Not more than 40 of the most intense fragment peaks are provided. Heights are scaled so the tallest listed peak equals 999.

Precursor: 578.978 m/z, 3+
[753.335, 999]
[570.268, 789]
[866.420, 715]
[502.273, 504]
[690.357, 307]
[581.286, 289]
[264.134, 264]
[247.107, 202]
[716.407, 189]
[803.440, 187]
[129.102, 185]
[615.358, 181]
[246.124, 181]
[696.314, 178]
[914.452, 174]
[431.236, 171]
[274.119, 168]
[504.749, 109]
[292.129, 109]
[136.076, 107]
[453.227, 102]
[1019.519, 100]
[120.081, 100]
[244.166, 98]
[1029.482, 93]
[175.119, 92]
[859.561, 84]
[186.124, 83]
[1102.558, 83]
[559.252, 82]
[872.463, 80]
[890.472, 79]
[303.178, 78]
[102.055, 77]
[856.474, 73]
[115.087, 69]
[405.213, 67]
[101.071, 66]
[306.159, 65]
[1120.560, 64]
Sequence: FLRGTDISETLANAAR
Match probability: 99%
Could also be: none
Mods: none
Formula: C74H123N23O25
Cleavages seen: 8 of 15
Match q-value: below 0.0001
Protein's organism: Akkermansia muciniphila
Precursor neutral mass: 1733.912 Da
Stretches of unproven order: F1-D6, N13-A15
Assignments: 502.273 (y5), 690.357 (b6), 716.407 (y7), 803.440 (b7), 615.358 (y6), 431.236 (y4), 1019.519 (b9), 120.081 (imm. F), 175.119 (y1), 1102.558 (b10-H2O), 872.463 (b8-H2O), 890.472 (b8), 102.055 (imm. E), 1120.560 (b10)
Apparently also in the isolation window: QYLGDQFRM [z=2] - 292.129 (b2), 306.159 (y2), 405.213 (b3), 453.227 (y3), 581.286 (y4), 696.314 (y5), 753.335 (y6), 866.420 (y7), 1029.482 (y8)

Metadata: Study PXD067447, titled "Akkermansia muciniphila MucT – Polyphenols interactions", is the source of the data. Sample origin: Akkermansia muciniphila ATCC BAA-835. Sample details: strain: MucT (ATCC BAA-835); material: cells; medium: basal medium; treatment: vehicle control; time: 21 h. Enzyme used for proteolysis: trypsin. The fragmentation method was HCD, and the measurements were made on Orbitrap Exploris 480.